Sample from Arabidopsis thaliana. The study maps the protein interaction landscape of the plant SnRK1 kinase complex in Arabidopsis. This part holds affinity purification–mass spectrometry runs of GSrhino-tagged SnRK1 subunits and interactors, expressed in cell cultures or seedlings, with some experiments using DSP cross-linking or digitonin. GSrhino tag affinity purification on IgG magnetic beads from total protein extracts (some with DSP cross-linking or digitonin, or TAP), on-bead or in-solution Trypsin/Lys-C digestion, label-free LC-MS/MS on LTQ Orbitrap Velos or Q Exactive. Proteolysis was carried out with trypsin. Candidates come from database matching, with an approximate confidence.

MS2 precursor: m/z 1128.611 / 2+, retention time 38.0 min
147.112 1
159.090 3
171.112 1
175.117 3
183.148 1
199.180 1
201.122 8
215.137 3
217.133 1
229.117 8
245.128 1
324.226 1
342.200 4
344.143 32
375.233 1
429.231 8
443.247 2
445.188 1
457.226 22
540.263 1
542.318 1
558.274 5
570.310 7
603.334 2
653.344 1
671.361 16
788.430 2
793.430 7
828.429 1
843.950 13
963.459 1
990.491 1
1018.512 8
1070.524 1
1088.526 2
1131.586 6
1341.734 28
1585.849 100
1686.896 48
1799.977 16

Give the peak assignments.
171.112 [internal AV], 175.117 [y1], 201.122 [a2], 215.137 [internal IT], 217.133 [internal PF-CO], 229.117 [b2], 245.128 [internal PF], 324.226 [internal PLL], 342.200 [internal IDI], 344.143 [b3], 375.233 [y3], 429.231 [a4], 443.247 [internal DIIT], 457.226 [b4], 542.318 [a5], 570.310 [b5], 653.344 [b6-H2O], 671.361 [b6], 788.430 [y7], 793.430 [y14 2+], 843.950 [y15 2+], 1018.512 [y9], 1131.586 [y10], 1341.734 [y12], 1585.849 [y14], 1686.896 [y15], 1799.977 [y16]

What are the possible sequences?
DIDIITPFPLLTENAVESLR
Estimated confidence: 99%

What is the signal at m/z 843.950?
What appears at m/z 843.950 is y15 2+, namely the last 15 residues (TPFPLLTENAVESLR), charge 2+.